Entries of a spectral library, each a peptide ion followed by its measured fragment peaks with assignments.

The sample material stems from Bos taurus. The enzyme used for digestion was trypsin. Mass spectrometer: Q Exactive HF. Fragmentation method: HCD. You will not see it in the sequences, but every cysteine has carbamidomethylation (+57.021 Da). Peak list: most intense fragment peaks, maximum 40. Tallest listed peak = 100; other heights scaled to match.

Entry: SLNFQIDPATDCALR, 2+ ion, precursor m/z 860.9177
903.433   100% y8
1018.461   38% y9
1131.541   36% y10
315.166   28% b3
173.128   27% a2
201.123   23% b2
110.071   20%
1407.726   18%
1075.595   18%
175.119   18% y1
1259.594   16% y11
159.091   14%
147.113   14%
120.081   14% imm F
1008.502   12%
390.183   12%
519.272   12% y4
234.122   12% NF-CO internal
1146.637   11%
129.100   11%
202.082   11%
262.118   10% NF internal
844.401   9%
462.229   9% b4
297.152   8% b3-H2O
1406.669   8% y12
171.111   8%
228.135   8% LN internal
484.710   8%
227.504   7%
1242.569   7% y11-NH3
185.164   7%
1503.630   7%
1350.713   7%
573.259   7% b5-NH3
1007.490   7%
969.422   7%
441.185   7%
275.170   7%
276.132   7% FQ internal
Confidence in the match: secure, 99%